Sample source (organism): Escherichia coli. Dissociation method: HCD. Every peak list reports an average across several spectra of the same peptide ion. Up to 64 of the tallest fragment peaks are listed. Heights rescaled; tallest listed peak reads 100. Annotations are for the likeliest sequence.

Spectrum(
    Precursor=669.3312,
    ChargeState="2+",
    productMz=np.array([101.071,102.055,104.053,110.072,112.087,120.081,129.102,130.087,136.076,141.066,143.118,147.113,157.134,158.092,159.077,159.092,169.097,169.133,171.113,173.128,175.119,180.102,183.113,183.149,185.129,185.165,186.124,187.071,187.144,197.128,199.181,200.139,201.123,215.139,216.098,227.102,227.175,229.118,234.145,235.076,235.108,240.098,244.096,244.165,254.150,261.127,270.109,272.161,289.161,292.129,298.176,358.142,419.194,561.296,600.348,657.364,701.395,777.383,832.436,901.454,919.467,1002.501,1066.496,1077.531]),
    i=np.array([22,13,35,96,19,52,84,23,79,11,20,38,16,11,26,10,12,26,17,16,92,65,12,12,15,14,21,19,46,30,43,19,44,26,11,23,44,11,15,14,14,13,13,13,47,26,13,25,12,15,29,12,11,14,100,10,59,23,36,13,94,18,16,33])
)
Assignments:
y5 600.35
y8 919.47
y1 175.12
y6 701.40
b3-H2O 254.15
y7 832.44
Imm-M 104.05
b2 159.08
b3 272.16
Imm-R-NH3 112.09
y9-CH4SO 1002.50
y9 1066.50
y8-H2O 901.45
a3 244.17
y2 289.16
y1-NH3 158.09
b2-H2O 141.07
b4 419.19
Call: ASLM(ox)SMTPTLNR
Estimated probability: 99%
Molecular formula: C54H96N16O19S2
Calculated mass: 1336.6479 Da
Explained intensity: 34%
Bonds covered: 8 of 11
Protein match: 4-alpha-glucanotransferase (malQ, P15977)
Residues: 608-619